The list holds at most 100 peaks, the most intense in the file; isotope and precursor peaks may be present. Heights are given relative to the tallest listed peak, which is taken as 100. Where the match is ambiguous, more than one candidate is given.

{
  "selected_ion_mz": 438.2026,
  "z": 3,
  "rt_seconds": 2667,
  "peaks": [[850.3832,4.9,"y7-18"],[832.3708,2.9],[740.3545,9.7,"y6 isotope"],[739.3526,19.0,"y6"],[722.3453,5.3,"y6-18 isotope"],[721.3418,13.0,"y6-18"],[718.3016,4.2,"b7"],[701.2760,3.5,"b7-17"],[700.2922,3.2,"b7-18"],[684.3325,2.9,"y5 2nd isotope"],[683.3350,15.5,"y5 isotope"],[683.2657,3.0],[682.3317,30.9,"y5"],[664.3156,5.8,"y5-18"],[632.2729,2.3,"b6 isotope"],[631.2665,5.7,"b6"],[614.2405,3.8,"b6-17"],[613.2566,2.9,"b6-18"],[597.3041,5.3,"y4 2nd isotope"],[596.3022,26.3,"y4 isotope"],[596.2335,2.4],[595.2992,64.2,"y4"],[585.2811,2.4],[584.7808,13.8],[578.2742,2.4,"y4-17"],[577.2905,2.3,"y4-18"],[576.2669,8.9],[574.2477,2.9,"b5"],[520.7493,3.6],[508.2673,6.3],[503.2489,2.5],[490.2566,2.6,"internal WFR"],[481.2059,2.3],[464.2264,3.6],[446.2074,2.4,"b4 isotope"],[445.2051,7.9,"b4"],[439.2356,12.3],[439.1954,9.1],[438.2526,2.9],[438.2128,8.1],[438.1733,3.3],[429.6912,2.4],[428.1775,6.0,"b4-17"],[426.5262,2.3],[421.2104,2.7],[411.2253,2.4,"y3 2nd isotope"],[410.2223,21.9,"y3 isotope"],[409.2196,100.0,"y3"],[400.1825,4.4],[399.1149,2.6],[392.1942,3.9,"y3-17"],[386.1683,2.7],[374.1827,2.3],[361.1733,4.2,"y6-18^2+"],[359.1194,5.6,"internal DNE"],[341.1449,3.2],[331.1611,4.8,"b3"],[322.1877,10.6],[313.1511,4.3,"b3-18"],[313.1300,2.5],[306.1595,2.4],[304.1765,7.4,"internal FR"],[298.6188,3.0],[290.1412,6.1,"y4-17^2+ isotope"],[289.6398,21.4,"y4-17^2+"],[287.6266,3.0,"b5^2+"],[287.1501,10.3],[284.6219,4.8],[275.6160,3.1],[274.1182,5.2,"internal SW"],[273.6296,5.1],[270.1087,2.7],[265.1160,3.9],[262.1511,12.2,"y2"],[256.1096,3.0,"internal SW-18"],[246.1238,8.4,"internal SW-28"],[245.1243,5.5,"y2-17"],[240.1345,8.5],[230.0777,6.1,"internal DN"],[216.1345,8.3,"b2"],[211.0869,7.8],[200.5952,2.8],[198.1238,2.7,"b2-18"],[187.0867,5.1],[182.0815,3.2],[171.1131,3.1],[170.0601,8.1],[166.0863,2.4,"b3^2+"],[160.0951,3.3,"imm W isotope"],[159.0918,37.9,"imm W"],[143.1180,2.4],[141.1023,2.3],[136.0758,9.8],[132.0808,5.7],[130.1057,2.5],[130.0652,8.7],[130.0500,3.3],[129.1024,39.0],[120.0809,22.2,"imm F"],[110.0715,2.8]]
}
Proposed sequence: SKDNEGSWFRS
Chance of being right: 95%
Theoretical neutral mass: 1311.5844 Da
Bond coverage: 8 of 10
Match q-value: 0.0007
Protein's organism: Homo sapiens
Observed mass: 1311.586 Da
Order not shown by the fragments: S1-K2, R10-S11

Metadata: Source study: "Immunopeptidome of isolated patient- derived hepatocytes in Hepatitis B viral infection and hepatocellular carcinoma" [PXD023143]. The sample was taken from Homo sapiens. Recorded for this sample: extract: HLA-I bound peptides (immunoprecipitation). Take into account that no protease digestion was applied to these peptides. How were the spectra acquired? On Orbitrap Fusion Lumos, using HCD.